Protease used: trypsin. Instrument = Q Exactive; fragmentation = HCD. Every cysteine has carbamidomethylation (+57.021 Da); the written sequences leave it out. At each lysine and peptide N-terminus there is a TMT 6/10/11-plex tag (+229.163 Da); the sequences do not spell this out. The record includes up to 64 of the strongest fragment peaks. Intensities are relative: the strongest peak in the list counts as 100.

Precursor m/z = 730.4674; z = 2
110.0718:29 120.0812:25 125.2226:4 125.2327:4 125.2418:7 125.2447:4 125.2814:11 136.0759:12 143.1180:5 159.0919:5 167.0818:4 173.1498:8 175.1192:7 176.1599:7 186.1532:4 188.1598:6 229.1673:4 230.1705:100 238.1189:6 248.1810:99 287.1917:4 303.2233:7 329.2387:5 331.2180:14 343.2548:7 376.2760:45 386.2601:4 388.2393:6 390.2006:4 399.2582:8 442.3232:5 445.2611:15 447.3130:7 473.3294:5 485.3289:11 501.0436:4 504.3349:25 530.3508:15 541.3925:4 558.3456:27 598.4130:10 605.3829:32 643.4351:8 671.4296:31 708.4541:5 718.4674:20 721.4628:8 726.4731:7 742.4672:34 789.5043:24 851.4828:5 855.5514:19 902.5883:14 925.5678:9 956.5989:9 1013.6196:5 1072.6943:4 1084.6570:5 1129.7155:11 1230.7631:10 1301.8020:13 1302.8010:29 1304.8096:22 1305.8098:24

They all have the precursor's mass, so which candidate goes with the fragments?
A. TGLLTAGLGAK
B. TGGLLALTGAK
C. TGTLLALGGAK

Candidate B, TGGLLALTGAK.

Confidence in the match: 99%
Peak assignments: 376.2760 = y1 | 447.3130 = y2 | 504.3349 = y3 | 605.3829 = y4 | 718.4674 = y5 | 789.5043 = y6 | 902.5883 = y7 | 1072.6943 = y9 | 1129.7155 = y10 | 331.2180 = b1 | 388.2393 = b2 | 445.2611 = b3 | 558.3456 = b4 | 671.4296 = b5 | 742.4672 = b6 | 855.5514 = b7 | 956.5989 = b8 | 1013.6196 = b9 | 1084.6570 = b10 | 303.2233 = a1 | 530.3508 = a4 | 643.4351 = a5 | 721.4628 = parent-H2O^2 | 399.2582 = internal LALT | 230.1705 = tag ion